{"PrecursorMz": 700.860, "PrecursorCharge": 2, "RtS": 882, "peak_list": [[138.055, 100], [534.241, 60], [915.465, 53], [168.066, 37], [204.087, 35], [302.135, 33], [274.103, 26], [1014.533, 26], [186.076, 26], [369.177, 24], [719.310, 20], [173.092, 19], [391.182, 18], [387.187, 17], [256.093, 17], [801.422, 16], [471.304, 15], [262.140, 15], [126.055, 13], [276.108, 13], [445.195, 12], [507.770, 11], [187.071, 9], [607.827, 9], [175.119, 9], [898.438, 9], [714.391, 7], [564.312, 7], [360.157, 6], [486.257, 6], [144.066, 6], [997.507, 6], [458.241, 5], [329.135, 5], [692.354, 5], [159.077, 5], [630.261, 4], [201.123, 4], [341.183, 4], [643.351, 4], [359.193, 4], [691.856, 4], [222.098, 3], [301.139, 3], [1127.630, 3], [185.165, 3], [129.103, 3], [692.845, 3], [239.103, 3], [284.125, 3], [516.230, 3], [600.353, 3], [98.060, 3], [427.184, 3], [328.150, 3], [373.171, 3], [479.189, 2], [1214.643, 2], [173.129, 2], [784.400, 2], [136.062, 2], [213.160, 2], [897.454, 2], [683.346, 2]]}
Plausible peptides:
#1 DASLVNSNEPAKR 99%
Molecular formula: C57H97N19O22
Cleavages seen: 9 of 12
Protein match: Leucine--tRNA ligase (leuS, Q7N755)
Residues: 550-562
Taxon: Photorhabdus laumondii
Marked peaks: 159.077: a2; 175.119: y1; 187.071: b2; 256.093: b3-18; 274.103: b3; 359.193: a4; 369.177: b4-18; 387.187: b4; 458.241: y8^2; 471.304: y4; 486.257: b5; 507.770: y9^2; 564.312: y10^2; 607.827: y11^2; 643.351: y12^2; 691.856: parent-18^2; 692.354: parent-17^2; 692.845: parent-17^2 M+1; 714.391: y6; 784.400: y7-17; 801.422: y7; 897.454: y8-18; 898.438: y8-17; 915.465: y8; 997.507: y9-17; 1014.533: y9; 1214.643: y11

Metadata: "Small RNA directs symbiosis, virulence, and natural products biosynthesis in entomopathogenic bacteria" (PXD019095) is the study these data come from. The analysed material came from Photorhabdus laumondii. Protein cleavage by trypsin. Acquisition was done on Q Exactive.